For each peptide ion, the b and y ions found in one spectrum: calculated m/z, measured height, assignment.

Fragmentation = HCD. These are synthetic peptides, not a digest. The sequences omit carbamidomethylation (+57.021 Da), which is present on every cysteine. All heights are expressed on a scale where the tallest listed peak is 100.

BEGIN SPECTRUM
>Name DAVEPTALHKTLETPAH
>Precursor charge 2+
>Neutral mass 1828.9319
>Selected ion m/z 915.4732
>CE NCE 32
# | Ion m/z | Intensity | assignment
----- | ----- | ----- | -----
1 | 156.077 | 100 | y1
2 | 187.071 | 28 | b2
3 | 227.114 | 10 | y2
4 | 286.140 | 36 | b3
5 | 324.167 | 55 | y3
6 | 415.182 | 10 | b4
7 | 425.214 | 13 | y4
8 | 609.336 | 5 | y11²⁺
9 | 667.341 | 4 | y6
10 | 708.386 | 56 | y13²⁺
11 | 768.389 | 15 | y7
12 | 772.907 | 6 | y14²⁺
13 | 822.441 | 5 | y15²⁺
14 | 857.960 | 5 | y16²⁺
15 | 896.484 | 12 | y8
16 | 934.463 | 7 | b9
17 | 1033.542 | 20 | y9
18 | 1146.627 | 9 | y10
19 | 1163.605 | 4 | b11
20 | 1415.764 | 15 | y13
END SPECTRUM

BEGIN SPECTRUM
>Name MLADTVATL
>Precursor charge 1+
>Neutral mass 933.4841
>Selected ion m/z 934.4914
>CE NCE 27
# | Ion m/z | Intensity | assignment
----- | ----- | ----- | -----
1 | 245.132 | 85 | b2
2 | 316.169 | 59 | b3
3 | 431.196 | 97 | b4
4 | 631.312 | 90 | b6
5 | 702.349 | 100 | b7
6 | 803.397 | 61 | b8
END SPECTRUM

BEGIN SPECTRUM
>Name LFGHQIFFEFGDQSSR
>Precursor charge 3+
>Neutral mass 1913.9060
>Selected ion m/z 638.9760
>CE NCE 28
# | Ion m/z | Intensity | assignment
----- | ----- | ----- | -----
1 | 175.119 | 8 | y1
2 | 261.160 | 14 | b2
3 | 262.151 | 5 | y2
4 | 296.638 | 2 | y5²⁺
5 | 325.149 | 2 | y6²⁺
6 | 348.695 | 2 | b6²⁺
7 | 349.183 | 15 | y3
8 | 398.683 | 27 | y7²⁺
9 | 422.229 | 5 | b7²⁺
10 | 477.242 | 22 | y4
11 | 495.763 | 5 | b8²⁺
12 | 536.738 | 3 | y9²⁺
13 | 560.285 | 11 | b9²⁺
14 | 583.299 | 15 | b5
15 | 592.269 | 23 | y5
16 | 649.290 | 100 | y6
17 | 696.383 | 24 | b6
18 | 796.358 | 70 | y7
19 | 843.451 | 33 | b7
20 | 925.401 | 24 | y8
21 | 990.520 | 14 | b8
22 | 1072.469 | 11 | y9
23 | 1119.562 | 25 | b9
24 | 1219.538 | 3 | y10
END SPECTRUM

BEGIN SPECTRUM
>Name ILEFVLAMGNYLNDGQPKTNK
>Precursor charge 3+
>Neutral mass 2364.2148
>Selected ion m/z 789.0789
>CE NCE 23
# | Ion m/z | Intensity | assignment
----- | ----- | ----- | -----
1 | 147.113 | 2 | y1
2 | 227.175 | 47 | b2
3 | 261.156 | 4 | y2
4 | 356.218 | 26 | b3
5 | 362.203 | 5 | y3
6 | 386.719 | 1 | y7²⁺
7 | 501.254 | 1 | y9²⁺
8 | 503.286 | 14 | b4
9 | 557.796 | 2 | y10²⁺
10 | 587.351 | 17 | y5
11 | 602.355 | 27 | b5
12 | 639.328 | 2 | y11²⁺
13 | 696.349 | 9 | y12²⁺
14 | 715.439 | 10 | b6
15 | 724.860 | 50 | y13²⁺
16 | 772.431 | 9 | y7
17 | 786.476 | 10 | b7
18 | 790.380 | 54 | y14²⁺
19 | 825.899 | 79 | y15²⁺
20 | 882.441 | 100 | y16²⁺
21 | 887.458 | 2 | y8
22 | 917.516 | 5 | b8
23 | 931.975 | 49 | y17²⁺
24 | 974.538 | 2 | b9
25 | 1001.501 | 6 | y9
26 | 1002.517 | 2 | b18²⁺
27 | 1005.509 | 52 | y18²⁺
28 | 1053.040 | 1 | b19²⁺
29 | 1070.031 | 92 | y19²⁺
30 | 1114.585 | 4 | y10
31 | 1126.573 | 14 | y20²⁺
32 | 1251.644 | 2 | b11
33 | 1277.648 | 2 | y11
34 | 1391.691 | 1 | y12
35 | 1448.713 | 4 | y13
36 | 1579.753 | 1 | y14
END SPECTRUM

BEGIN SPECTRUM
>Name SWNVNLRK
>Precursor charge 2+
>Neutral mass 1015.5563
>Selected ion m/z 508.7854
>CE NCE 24
# | Ion m/z | Intensity | assignment
----- | ----- | ----- | -----
1 | 147.113 | 6 | y1
2 | 274.119 | 74 | b2
3 | 303.214 | 5 | y2
4 | 315.208 | 1 | y5²⁺
5 | 372.230 | 30 | y6²⁺
6 | 388.162 | 18 | b3
7 | 416.298 | 6 | y3
8 | 435.733 | 2 | b7²⁺
9 | 465.269 | 22 | y7²⁺
10 | 487.230 | 7 | b4
11 | 530.341 | 40 | y4
12 | 601.273 | 1 | b5
13 | 629.409 | 31 | y5
14 | 714.357 | 1 | b6
15 | 743.452 | 100 | y6
16 | 870.458 | 6 | b7
17 | 929.532 | 1 | y7
END SPECTRUM

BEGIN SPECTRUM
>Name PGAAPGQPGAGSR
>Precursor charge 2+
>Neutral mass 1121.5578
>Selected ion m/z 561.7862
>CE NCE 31
# | Ion m/z | Intensity | assignment
----- | ----- | ----- | -----
1 | 155.081 | 11 | b2
2 | 175.119 | 1 | y1
3 | 226.119 | 41 | b3
4 | 297.156 | 61 | b4
5 | 319.172 | 1 | y3
6 | 394.208 | 2 | b5
7 | 413.712 | 14 | y9²⁺
8 | 447.231 | 1 | y5
9 | 449.230 | 7 | y10²⁺
10 | 544.284 | 28 | y6
11 | 579.289 | 7 | b7
12 | 672.342 | 3 | y7
13 | 729.364 | 8 | y8
14 | 826.417 | 100 | y9
15 | 897.454 | 9 | y10
16 | 968.491 | 5 | y11
17 | 1025.512 | 9 | y12
END SPECTRUM

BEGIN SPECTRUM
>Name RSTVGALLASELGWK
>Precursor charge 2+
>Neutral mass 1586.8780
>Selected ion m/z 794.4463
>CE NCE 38
# | Ion m/z | Intensity | assignment
----- | ----- | ----- | -----
1 | 147.113 | 62 | y1
2 | 333.192 | 43 | y2
3 | 343.203 | 13 | b7²⁺
4 | 345.188 | 4 | b3
5 | 390.214 | 60 | y3
6 | 399.745 | 28 | b8²⁺
7 | 435.264 | 15 | b9²⁺
8 | 444.257 | 6 | b4
9 | 478.780 | 2 | b10²⁺
10 | 501.278 | 2 | b5
11 | 503.298 | 30 | y4
12 | 544.311 | 6 | y10²⁺
13 | 572.315 | 21 | b6
14 | 632.340 | 7 | y5
15 | 685.399 | 62 | b7
16 | 719.372 | 9 | y6
17 | 721.394 | 2 | b14²⁺
18 | 790.409 | 8 | y7
19 | 798.483 | 35 | b8
20 | 869.520 | 24 | b9
21 | 903.493 | 2 | y8
22 | 956.552 | 17 | b10
23 | 1016.578 | 2 | y9
24 | 1085.595 | 100 | b11
25 | 1144.636 | 2 | y11
26 | 1198.679 | 18 | b12
27 | 1255.700 | 75 | b13
28 | 1441.780 | 7 | b14
END SPECTRUM

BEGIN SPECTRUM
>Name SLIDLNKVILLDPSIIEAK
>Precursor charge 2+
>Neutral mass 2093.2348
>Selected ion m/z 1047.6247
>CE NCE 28
# | Ion m/z | Intensity | assignment
----- | ----- | ----- | -----
1 | 147.113 | 3 | y1
2 | 201.123 | 8 | b2
3 | 218.150 | 13 | y2
4 | 314.207 | 2 | b3
5 | 347.193 | 10 | y3
6 | 429.234 | 15 | b4
7 | 460.277 | 12 | y4
8 | 542.318 | 9 | b5
9 | 555.350 | 1 | b10²⁺
10 | 573.361 | 3 | y5
11 | 656.361 | 8 | b6
12 | 660.393 | 1 | y6
13 | 669.406 | 1 | b12²⁺
14 | 717.932 | 1 | b13²⁺
15 | 719.948 | 1 | y13²⁺
16 | 757.445 | 100 | y7
17 | 761.448 | 1 | b14²⁺
18 | 776.969 | 5 | y14²⁺
19 | 784.456 | 8 | b7
20 | 833.511 | 9 | y15²⁺
21 | 872.472 | 33 | y8
22 | 883.525 | 41 | b8
23 | 891.025 | 7 | y16²⁺
24 | 947.567 | 5 | y17²⁺
25 | 985.556 | 25 | y9
26 | 996.609 | 32 | b9
27 | 1098.641 | 34 | y10
28 | 1109.693 | 20 | b10
29 | 1211.725 | 41 | y11
30 | 1222.777 | 21 | b11
31 | 1310.793 | 26 | y12
32 | 1337.804 | 38 | b12
33 | 1438.888 | 5 | y13
34 | 1552.931 | 4 | y14
END SPECTRUM

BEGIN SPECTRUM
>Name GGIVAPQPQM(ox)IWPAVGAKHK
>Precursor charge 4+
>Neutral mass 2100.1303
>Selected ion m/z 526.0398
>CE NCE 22
# | Ion m/z | Intensity | assignment
----- | ----- | ----- | -----
1 | 115.050 | 1 | b2
2 | 147.113 | 2 | y1
3 | 228.134 | 27 | b3
4 | 284.172 | 2 | y2
5 | 320.200 | 1 | y6²⁺
6 | 327.203 | 16 | b4
7 | 398.240 | 17 | b5
8 | 404.245 | 10 | y8²⁺
9 | 418.566 | 1 | y11³⁺
10 | 493.603 | 37 | y13³⁺
11 | 495.293 | 2 | b6
12 | 497.285 | 7 | y9²⁺
13 | 536.289 | 2 | y14³⁺
14 | 540.325 | 5 | y5
15 | 553.827 | 5 | y10²⁺
16 | 568.640 | 100 | y15³⁺
17 | 592.319 | 55 | y16³⁺
18 | 623.351 | 6 | b7
19 | 625.342 | 5 | y17³⁺
20 | 627.345 | 12 | y11²⁺
21 | 639.394 | 1 | y6
22 | 691.374 | 2 | y12²⁺
23 | 710.431 | 1 | y7
24 | 739.900 | 34 | y13²⁺
25 | 807.484 | 11 | y8
26 | 852.456 | 7 | y15²⁺
END SPECTRUM

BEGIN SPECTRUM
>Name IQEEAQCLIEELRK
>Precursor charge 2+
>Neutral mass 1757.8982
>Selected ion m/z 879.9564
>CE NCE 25
# | Ion m/z | Intensity | assignment
----- | ----- | ----- | -----
1 | 147.113 | 14 | y1
2 | 242.150 | 94 | b2
3 | 303.214 | 22 | y2
4 | 371.193 | 44 | b3
5 | 416.298 | 34 | y3
6 | 500.235 | 30 | b4
7 | 545.341 | 44 | y4
8 | 571.272 | 16 | b5
9 | 630.342 | 13 | y10²⁺
10 | 674.383 | 77 | y5
11 | 694.864 | 35 | y11²⁺
12 | 699.331 | 21 | b6
13 | 759.385 | 85 | y12²⁺
14 | 787.467 | 36 | y6
15 | 806.904 | 26 | b13²⁺
16 | 823.414 | 65 | y13²⁺
17 | 859.361 | 13 | b7
18 | 900.551 | 32 | y7
19 | 972.445 | 18 | b8
20 | 1060.582 | 66 | y8
21 | 1085.530 | 20 | b9
22 | 1188.641 | 64 | y9
23 | 1214.572 | 14 | b10
24 | 1259.678 | 68 | y10
25 | 1343.615 | 12 | b11
26 | 1388.720 | 47 | y11
27 | 1517.763 | 100 | y12
END SPECTRUM

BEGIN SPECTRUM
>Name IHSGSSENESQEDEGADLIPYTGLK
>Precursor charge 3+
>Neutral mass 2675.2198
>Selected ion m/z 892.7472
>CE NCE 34
# | Ion m/z | Intensity | assignment
----- | ----- | ----- | -----
1 | 147.113 | 6 | y1
2 | 251.150 | 14 | b2
3 | 317.218 | 7 | y3
4 | 338.182 | 5 | b3
5 | 395.204 | 2 | b4
6 | 418.266 | 17 | y4
7 | 471.202 | 3 | b9²⁺
8 | 482.236 | 3 | b5
9 | 569.268 | 3 | b6
10 | 581.329 | 7 | y5
11 | 678.382 | 100 | y6
12 | 698.310 | 7 | b7
13 | 700.782 | 3 | b13²⁺
14 | 791.466 | 14 | y7
15 | 812.353 | 7 | b8
16 | 941.396 | 17 | b9
17 | 1019.577 | 8 | y9
18 | 1028.428 | 6 | b10
19 | 1090.614 | 5 | y10
20 | 1147.636 | 7 | y11
21 | 1156.487 | 6 | b11
22 | 1400.556 | 3 | b13
END SPECTRUM

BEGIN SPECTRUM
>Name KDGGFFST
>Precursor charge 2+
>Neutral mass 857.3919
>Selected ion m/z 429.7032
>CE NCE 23
# | Ion m/z | Intensity | assignment
----- | ----- | ----- | -----
1 | 120.066 | 87 | y1
2 | 207.098 | 51 | y2
3 | 244.129 | 12 | b2
4 | 301.151 | 3 | b3
5 | 326.658 | 1 | b6²⁺
6 | 354.166 | 2 | y3
7 | 358.172 | 4 | b4
8 | 370.174 | 6 | b7²⁺
9 | 505.241 | 59 | b5
10 | 652.309 | 100 | b6
11 | 739.341 | 38 | b7
END SPECTRUM

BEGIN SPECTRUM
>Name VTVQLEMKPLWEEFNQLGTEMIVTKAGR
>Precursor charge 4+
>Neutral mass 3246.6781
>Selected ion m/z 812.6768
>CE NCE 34
# | Ion m/z | Intensity | assignment
----- | ----- | ----- | -----
1 | 175.119 | 16 | y1
2 | 201.123 | 87 | b2
3 | 216.140 | 2 | y4²⁺
4 | 232.140 | 19 | y2
5 | 266.664 | 4 | y5²⁺
6 | 300.192 | 2 | b3
7 | 303.178 | 36 | y3
8 | 316.198 | 7 | y6²⁺
9 | 372.740 | 9 | y7²⁺
10 | 431.272 | 27 | y4
11 | 438.260 | 13 | y8²⁺
12 | 502.781 | 10 | y9²⁺
13 | 532.320 | 70 | y5
14 | 541.334 | 9 | b5
15 | 553.305 | 19 | y10²⁺
16 | 581.816 | 48 | y11²⁺
17 | 631.389 | 83 | y6
18 | 638.358 | 32 | y12²⁺
19 | 670.377 | 7 | b6
20 | 702.387 | 9 | y13²⁺
21 | 727.889 | 2 | b12²⁺
22 | 744.473 | 45 | y7
23 | 759.409 | 18 | y14²⁺
24 | 773.732 | 2 | y20³⁺
25 | 792.411 | 4 | b13²⁺
26 | 801.417 | 5 | b7
27 | 816.430 | 4 | y21³⁺
28 | 832.943 | 10 | y15²⁺
29 | 875.513 | 43 | y8
30 | 897.464 | 13 | y16²⁺
31 | 940.819 | 5 | y24³⁺
32 | 961.986 | 7 | y17²⁺
33 | 982.510 | 3 | b25³⁺
34 | 1004.556 | 27 | y9
35 | 1055.025 | 5 | y18²⁺
36 | 1105.603 | 22 | y10
37 | 1111.567 | 3 | y19²⁺
38 | 1160.094 | 20 | y20²⁺
39 | 1162.625 | 100 | y11
40 | 1224.141 | 3 | y21²⁺
41 | 1275.709 | 30 | y12
42 | 1403.767 | 7 | y13
43 | 1517.810 | 5 | y14
END SPECTRUM